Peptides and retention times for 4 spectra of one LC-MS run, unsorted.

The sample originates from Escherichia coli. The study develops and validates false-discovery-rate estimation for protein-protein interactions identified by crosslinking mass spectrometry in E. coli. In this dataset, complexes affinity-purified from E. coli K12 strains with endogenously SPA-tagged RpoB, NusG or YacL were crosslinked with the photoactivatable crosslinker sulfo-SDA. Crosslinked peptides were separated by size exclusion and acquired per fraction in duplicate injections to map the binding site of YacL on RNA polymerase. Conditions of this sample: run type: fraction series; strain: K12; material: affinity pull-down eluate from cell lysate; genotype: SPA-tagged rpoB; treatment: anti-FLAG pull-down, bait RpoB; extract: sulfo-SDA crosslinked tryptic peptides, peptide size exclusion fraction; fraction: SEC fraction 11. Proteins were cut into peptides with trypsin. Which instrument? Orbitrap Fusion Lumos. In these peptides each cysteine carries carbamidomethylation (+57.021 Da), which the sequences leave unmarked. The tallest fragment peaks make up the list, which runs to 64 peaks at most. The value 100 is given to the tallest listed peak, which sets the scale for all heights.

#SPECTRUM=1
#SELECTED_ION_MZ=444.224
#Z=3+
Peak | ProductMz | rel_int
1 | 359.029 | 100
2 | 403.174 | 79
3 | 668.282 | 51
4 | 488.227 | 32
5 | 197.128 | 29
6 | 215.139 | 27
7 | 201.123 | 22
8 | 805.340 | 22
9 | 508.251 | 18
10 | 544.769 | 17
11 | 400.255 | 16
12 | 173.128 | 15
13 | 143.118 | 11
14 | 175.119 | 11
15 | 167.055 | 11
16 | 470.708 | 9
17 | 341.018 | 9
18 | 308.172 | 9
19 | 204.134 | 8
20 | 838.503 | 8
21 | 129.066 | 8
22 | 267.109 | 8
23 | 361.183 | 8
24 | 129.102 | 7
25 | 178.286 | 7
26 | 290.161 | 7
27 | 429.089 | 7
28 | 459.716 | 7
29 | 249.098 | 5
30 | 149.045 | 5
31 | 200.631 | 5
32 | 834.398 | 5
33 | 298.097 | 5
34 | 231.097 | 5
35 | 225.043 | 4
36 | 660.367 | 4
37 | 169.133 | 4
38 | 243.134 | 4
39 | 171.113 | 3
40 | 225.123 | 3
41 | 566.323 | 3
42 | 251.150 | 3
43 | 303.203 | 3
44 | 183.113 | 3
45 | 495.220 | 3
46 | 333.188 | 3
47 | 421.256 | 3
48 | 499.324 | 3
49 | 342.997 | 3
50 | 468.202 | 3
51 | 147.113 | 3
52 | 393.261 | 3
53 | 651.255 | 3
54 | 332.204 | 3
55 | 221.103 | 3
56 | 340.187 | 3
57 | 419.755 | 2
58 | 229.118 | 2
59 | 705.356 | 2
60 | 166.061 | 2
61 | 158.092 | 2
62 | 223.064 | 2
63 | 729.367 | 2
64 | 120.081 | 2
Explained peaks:
mz,ion
175.12,y1
361.18,y3
508.25,y4
668.28,y5
805.34,y6
403.17,y6^2
459.72,y7^2
488.23,y8^2
544.77,y9^2
243.13,b2
158.09,y1-NH3
651.26,y5-NH3
225.12,b2-H2O
215.14,a2
143.12,internal LG-CO
171.11,internal LG
251.15,internal IH
298.10,internal HC
308.17,internal GIH
421.26,internal LGIH
468.20,internal GIHC
120.08,immonium F
Potential peptides: {"EILGIHCFGER": "99%"}
Elution time: 53.9 minutes

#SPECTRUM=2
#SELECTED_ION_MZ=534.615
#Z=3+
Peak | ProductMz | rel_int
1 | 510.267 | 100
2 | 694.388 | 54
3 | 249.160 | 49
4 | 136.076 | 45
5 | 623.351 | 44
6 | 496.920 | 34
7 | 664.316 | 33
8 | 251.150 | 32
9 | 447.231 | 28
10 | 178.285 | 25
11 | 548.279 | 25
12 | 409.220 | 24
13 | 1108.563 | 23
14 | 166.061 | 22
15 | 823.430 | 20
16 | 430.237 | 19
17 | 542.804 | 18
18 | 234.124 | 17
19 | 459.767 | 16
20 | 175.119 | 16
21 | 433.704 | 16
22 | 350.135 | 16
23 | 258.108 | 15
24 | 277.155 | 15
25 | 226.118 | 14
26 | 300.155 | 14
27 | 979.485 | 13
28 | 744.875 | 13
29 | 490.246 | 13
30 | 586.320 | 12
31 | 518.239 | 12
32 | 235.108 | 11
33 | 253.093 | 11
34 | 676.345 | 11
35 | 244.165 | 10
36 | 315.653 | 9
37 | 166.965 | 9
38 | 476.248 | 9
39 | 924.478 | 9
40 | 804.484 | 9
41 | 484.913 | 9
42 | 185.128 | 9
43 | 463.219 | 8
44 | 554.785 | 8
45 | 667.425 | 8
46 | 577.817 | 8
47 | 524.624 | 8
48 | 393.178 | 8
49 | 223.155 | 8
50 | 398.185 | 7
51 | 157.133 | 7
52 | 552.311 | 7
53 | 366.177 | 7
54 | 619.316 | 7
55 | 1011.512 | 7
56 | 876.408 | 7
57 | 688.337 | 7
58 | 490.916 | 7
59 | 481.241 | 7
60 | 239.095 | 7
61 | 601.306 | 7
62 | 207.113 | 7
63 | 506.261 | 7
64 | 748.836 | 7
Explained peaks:
mz,ion
175.12,y1
409.22,y3
510.27,y4
623.35,y5
694.39,y6
823.43,y7
924.48,y8
1011.51,y9
506.26,y9^2
1108.56,y10
554.79,y10^2
676.35,y12^2
744.88,y13^2
496.92,y13^3
251.15,b2
366.18,b3
979.49,b9
490.25,b9^2
481.24,b9-H2O^2
223.16,a2
Potential peptides: {"IHDKPSTEAITSFR": "99%"}
Elution time: 34.7 minutes

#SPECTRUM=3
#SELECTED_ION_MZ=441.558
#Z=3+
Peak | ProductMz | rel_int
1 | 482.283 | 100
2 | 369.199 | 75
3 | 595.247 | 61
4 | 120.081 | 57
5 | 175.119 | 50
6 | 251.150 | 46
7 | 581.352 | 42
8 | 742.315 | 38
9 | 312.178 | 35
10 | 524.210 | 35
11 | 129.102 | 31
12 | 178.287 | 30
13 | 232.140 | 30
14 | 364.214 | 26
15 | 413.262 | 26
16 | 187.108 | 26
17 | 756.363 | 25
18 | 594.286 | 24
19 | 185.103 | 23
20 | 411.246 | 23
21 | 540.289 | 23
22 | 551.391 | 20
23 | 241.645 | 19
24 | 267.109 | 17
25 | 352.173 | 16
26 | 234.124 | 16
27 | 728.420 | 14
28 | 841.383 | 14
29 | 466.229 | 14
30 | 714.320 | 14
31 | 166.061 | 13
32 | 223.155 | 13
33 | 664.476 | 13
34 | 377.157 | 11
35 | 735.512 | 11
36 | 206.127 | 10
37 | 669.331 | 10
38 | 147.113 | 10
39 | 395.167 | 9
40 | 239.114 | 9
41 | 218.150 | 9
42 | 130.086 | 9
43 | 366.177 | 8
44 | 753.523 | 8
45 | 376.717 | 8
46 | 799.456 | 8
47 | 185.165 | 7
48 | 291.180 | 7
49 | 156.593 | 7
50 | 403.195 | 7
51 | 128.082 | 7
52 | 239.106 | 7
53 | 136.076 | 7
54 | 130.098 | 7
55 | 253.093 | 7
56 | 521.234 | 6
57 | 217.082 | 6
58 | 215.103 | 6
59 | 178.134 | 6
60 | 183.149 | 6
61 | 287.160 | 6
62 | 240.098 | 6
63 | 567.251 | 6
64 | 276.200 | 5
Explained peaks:
mz,ion
175.12,y1
232.14,y2
369.20,y3
185.10,y3^2
482.28,y4
241.65,y4^2
581.35,y5
291.18,y5^2
728.42,y6
799.46,y7
267.11,b2
395.17,b3
524.21,b4
595.25,b5
742.32,b6
841.38,b7
352.17,y3-NH3
377.16,b3-H2O
239.11,a2
567.25,a5
714.32,a6
223.16,internal LH-CO
251.15,internal LH
120.08,immonium F
Potential peptides: {"HEQEAFVLHGR": "99%"}
Elution time: 27.7 minutes

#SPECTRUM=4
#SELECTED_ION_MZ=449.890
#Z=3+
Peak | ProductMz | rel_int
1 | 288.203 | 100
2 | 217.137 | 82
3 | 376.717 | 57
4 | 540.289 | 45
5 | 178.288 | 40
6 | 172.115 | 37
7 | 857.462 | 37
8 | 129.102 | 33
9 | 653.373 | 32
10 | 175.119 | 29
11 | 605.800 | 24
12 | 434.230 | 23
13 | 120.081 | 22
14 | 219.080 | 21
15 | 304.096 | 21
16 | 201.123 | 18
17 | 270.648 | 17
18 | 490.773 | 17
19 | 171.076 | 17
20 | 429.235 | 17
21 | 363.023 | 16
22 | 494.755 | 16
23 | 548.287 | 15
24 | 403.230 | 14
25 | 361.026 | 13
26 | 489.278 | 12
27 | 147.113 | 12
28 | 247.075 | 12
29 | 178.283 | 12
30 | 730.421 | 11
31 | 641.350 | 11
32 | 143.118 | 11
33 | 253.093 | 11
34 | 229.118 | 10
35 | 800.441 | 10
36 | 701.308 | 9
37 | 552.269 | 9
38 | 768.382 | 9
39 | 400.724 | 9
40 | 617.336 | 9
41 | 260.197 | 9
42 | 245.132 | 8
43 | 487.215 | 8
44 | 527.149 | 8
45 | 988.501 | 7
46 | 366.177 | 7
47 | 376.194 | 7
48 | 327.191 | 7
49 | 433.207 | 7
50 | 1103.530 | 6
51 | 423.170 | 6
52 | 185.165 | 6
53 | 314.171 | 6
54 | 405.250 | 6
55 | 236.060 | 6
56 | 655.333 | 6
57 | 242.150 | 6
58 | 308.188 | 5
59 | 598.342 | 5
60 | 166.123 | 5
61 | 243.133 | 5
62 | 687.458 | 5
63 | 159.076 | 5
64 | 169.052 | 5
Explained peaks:
mz,ion
175.12,y1
288.20,y2
403.23,y3
540.29,y4
270.65,y4^2
653.37,y5
327.19,y5^2
800.44,y6
400.72,y6^2
857.46,y7
429.24,y7^2
988.50,y8
494.76,y8^2
1103.53,y9
552.27,y9^2
245.13,b2
217.14,a2
201.12,internal LD-CO
219.08,internal DM-CO
229.12,internal LD
247.08,internal DM
253.09,internal HD
304.10,internal DMG
366.18,internal IHD
120.08,immonium F
Potential peptides: {"MLDMGFIHDIR": "99%"}
Elution time: 70.1 minutes